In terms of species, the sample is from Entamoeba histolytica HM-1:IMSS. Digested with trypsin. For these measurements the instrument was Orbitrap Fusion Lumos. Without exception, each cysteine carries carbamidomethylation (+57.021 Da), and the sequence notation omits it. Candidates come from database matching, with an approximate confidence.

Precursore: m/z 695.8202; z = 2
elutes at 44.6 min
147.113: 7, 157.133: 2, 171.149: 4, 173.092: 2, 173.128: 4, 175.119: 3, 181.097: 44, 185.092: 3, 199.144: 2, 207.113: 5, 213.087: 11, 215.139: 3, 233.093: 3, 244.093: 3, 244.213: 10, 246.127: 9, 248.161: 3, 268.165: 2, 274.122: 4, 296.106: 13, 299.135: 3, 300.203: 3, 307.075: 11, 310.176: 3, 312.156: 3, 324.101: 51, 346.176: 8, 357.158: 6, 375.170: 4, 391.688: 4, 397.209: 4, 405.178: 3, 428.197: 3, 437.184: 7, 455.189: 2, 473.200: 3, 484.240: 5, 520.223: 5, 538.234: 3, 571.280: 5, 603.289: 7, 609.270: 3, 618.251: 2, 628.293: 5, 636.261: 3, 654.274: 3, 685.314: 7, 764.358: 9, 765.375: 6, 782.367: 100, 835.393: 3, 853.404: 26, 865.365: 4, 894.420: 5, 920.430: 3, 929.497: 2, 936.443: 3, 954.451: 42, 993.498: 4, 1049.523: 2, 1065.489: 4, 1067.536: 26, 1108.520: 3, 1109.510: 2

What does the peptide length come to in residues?
A total of 13 residues.

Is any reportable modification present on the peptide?
The answer is no.

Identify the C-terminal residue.
K (lysine).

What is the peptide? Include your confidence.
1. YCITAPGGSSSYK: 99%

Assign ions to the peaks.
[(782.367, "y8"), (324.101, "b2"), (954.451, "y10"), (1067.536, "y11"), (853.404, "y9"), (296.106, "a2"), (246.127, "int(CI-CO)"), (764.358, "y8-H2O"), (437.184, "b3"), (147.113, "y1"), (685.314, "y7"), (357.158, "int(CIT-H2O)"), (628.293, "y6"), (484.240, "y4"), (520.223, "b4-H2O"), (397.209, "y3"), (274.122, "int(CI)"), (375.170, "int(CIT)"), (391.688, "y8++"), (310.176, "y2"), (473.200, "int(PGGSSS)"), (936.443, "y10-H2O"), (215.139, "int(IT)"), (299.135, "int(PGGS)"), (609.270, "b5"), (538.234, "b4"), (835.393, "y9-H2O"), (1049.523, "y11-H2O"), (173.092, "int(TA)")]

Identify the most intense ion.
m/z 782.367 = y8; the last 8 residues (PGGSSSYK), charge 1+.

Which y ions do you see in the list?
y1, y2, y3, y4, y6, y7, y8, y9, y10 and y11.